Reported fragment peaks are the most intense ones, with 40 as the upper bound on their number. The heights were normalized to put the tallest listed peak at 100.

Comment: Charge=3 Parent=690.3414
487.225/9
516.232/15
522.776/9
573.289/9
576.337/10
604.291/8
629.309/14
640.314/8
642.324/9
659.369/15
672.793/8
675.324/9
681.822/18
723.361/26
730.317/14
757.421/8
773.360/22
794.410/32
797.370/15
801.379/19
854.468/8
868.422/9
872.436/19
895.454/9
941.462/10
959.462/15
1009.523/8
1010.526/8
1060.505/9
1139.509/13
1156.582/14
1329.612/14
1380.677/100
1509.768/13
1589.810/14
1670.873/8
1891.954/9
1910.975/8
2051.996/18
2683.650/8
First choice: SAELN[+0.9840]KEVSTNTAM[+15.9949]IQTSK (probable, 90%)
Modified residues: deamidation on N5 and oxidation on M14; Elemental formula: C84H145N23O35S; Theoretical neutral mass: 2067.9994 Da; Bond coverage: 10 of 18; Organism: Homo sapiens; Measured neutral mass: 2068.002 Da; Stretches of unproven order: S1-A2, E3-N5, K6-E7, I15-K19
Peak identities:
487.225/9 "?"
516.232/15 "b5"
522.776/9 "?"
573.289/9 "?"
576.337/10 "y5"
604.291/8 "?"
629.309/14 "b12-18^2"
640.314/8 "y12-17^2"
642.324/9 "?"
659.369/15 "y6-64"
672.793/8 "?"
675.324/9 "?"
681.822/18 "?"
723.361/26 "y6"
730.317/14 "?"
757.421/8 "?"
773.360/22 "b7"
794.410/32 "y7"
797.370/15 "?"
801.379/19 "?"
854.468/8 "?"
868.422/9 "?"
872.436/19 "b8"
895.454/9 "y8"
941.462/10 "b9-18"
959.462/15 "b9"
1009.523/8 "?"
1010.526/8 "?"
1060.505/9 "b10"
1139.509/13 "?"
1156.582/14 "?"
1329.612/14 "b13-17"
1380.677/100 "?"
1509.768/13 "?"
1589.810/14 "?"
1670.873/8 "?"
1891.954/9 "?"
1910.975/8 "y17"
2051.996/18 "?"
2683.650/8 "?"

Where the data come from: Taxonomy: Homo sapiens. The sample: material: esophageal biopsy. Protease used: trypsin. Spectra were acquired on timsTOF Pro 2.